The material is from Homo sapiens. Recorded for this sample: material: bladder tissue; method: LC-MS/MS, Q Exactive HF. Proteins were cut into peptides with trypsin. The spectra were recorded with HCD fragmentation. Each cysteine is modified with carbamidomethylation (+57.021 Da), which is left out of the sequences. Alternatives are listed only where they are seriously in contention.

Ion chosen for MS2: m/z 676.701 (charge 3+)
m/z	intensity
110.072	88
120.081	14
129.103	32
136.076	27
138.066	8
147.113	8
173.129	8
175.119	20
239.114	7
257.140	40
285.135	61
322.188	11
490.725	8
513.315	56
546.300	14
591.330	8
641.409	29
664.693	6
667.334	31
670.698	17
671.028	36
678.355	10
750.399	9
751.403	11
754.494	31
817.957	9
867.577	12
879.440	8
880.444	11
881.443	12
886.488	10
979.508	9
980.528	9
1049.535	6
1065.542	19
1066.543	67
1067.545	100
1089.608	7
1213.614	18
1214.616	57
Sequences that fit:
1. QQHSSTLESYLIKPIQR (confidence 90%)
Chemical formula: C89H146N26O28
Cleavages seen: 7 of 16
Protein's organism: Homo sapiens
Ions assigned: y1 at 175.12, y4 at 513.32, y5 at 641.41, y6 at 754.49, y7 at 867.58, y14^2 at 817.96, y15^2 at 886.49, y15^3 at 591.33, b2-H2O at 239.11, b9-H2O^2 at 490.73, p-H2O^3 at 670.70, p-NH3^3 at 671.03, imm H at 110.07, imm Y at 136.08